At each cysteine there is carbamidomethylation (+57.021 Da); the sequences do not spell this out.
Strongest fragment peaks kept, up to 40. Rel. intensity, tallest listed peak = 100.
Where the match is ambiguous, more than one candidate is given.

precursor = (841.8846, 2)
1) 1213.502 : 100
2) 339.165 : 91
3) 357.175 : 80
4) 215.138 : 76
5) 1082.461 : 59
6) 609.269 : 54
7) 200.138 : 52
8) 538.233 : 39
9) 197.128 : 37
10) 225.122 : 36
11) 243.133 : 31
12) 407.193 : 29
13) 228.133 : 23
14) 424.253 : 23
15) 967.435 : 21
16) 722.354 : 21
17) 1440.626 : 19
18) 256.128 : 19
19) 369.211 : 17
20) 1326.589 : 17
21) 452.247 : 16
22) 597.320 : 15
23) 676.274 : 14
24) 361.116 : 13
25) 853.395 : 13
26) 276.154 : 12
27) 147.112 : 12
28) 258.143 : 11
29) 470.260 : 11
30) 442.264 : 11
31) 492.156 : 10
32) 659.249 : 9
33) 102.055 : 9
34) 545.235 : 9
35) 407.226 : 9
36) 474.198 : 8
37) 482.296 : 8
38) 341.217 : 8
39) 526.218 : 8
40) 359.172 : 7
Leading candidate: EINIMDNMIAMMEK
Probability: 0.99
Mods: none
Formula: C69H119N17O23S4
Theoretical neutral mass: 1681.7548 Da
Precursor mass error: -0.1 ppm
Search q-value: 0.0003
Order taken from the database: E1-I2
Fragment annotation:
a1 102.055
y1 147.112
internal-IN-CO 200.138
a2 215.138
b2-H2O 225.122
internal-IN 228.133
b2 243.133
y2-H2O 258.143
y2 276.154
b3-H2O 339.165
internal-INI 341.217
b3 357.175
internal-NIM 359.172
internal-MDN 361.116
y3 407.193
a4 442.264
b4-H2O 452.247
b4 470.260
internal-NIMD 474.198
internal-MDNM 492.156
y4 538.233
y5 609.269
y6 722.354
y7 853.395
y8 967.435
y9 1082.461
y10 1213.502
y11 1326.589
y12 1440.626

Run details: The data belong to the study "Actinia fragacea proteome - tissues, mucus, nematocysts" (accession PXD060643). Sample from Actinia fragacea. Sample details: extract: SDT buffer protein extract, trypsin digest. Proteins were subjected to digestion with trypsin. Which instrument? Q Exactive HF.